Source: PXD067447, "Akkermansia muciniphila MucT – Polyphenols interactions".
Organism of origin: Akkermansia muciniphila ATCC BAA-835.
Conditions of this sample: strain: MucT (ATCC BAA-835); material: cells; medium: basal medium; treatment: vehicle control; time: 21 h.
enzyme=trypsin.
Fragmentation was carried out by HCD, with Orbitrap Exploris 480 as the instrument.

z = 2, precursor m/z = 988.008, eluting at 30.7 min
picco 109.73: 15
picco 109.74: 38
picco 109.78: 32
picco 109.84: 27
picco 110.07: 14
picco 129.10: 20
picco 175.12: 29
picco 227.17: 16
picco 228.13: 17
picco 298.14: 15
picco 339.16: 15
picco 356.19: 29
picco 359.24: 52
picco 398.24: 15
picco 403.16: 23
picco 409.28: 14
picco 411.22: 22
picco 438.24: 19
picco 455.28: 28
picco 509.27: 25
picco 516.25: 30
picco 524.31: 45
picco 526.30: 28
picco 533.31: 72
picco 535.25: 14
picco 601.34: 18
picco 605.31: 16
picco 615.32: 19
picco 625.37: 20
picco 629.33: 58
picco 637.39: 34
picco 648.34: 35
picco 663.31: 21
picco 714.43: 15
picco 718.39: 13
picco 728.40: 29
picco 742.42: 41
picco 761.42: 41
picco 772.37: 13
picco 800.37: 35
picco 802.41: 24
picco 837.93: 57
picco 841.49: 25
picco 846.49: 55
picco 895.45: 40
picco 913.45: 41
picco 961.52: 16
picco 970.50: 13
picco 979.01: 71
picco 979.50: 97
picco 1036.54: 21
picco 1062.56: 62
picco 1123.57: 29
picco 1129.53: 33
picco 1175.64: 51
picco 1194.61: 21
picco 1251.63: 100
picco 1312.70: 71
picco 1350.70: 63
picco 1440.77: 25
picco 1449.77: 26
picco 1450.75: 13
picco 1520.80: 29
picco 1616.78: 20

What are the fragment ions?
175.12 [y1] | 359.24 [y3] | 605.31 [y5] | 718.39 [y6] | 846.49 [y7] | 961.52 [y8] | 1062.56 [y9] | 1175.64 [y10] | 1312.70 [y11] | 1440.77 [y12] | 802.41 [y13(2+)] | 837.93 [y14(2+)] | 895.45 [y15(2+)] | 535.25 [b5] | 663.31 [b6] | 800.37 [b7] | 913.45 [b8] | 1129.53 [b10] | 1616.78 [b14] | 648.34 [y11-17(2+)] | 772.37 [a7] | 979.01 [precursor-18(2+)] | 979.50 [precursor-17(2+)] | 110.07 [immonium H]

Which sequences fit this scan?
GKDAYQHLTDKIMDAIR, probability 99%